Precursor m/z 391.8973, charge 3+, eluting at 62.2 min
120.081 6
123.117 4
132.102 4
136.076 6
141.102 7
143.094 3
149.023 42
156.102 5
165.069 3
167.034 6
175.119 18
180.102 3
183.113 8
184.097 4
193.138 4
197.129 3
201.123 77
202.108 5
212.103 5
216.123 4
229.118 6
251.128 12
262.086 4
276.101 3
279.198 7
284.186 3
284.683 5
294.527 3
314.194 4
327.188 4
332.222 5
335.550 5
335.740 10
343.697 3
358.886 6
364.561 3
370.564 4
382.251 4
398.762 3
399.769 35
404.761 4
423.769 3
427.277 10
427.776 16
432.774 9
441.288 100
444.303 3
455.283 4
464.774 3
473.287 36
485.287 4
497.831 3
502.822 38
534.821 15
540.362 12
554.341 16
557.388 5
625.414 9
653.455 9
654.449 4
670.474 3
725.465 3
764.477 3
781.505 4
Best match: DLM(+15.99)QLLIRR
Est. probability: 0.99
Formula: C50H92N16O14S; Calculated mass: 1172.6700 Da; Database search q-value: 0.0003; Taxon: Homo sapiens; Order taken from the database: D1-L2, I7-R8
Peaks accounted for: [(441.288, "y7-CH4SO++"), (201.123, "a2"), (473.287, "y7++"), (399.769, "y6++"), (175.119, "y1"), (540.362, "y4-NH3"), (427.277, "y3-NH3"), (335.740, "y5++"), (279.198, "y4++"), (229.118, "b2"), (557.388, "y4"), (314.194, "y2-NH3"), (370.564, "parent-CH4SO+++"), (781.505, "y6-NH3"), (670.474, "y5"), (464.774, "y7-NH3++"), (444.303, "y3")]

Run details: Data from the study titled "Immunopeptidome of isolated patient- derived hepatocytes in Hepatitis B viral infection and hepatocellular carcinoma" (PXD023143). The sample analysed here came from Homo sapiens. Experimental condition: extract: HLA-I bound peptides (immunoprecipitation). Undigested sample; no protease applied. These are HCD spectra acquired on Orbitrap Fusion Lumos.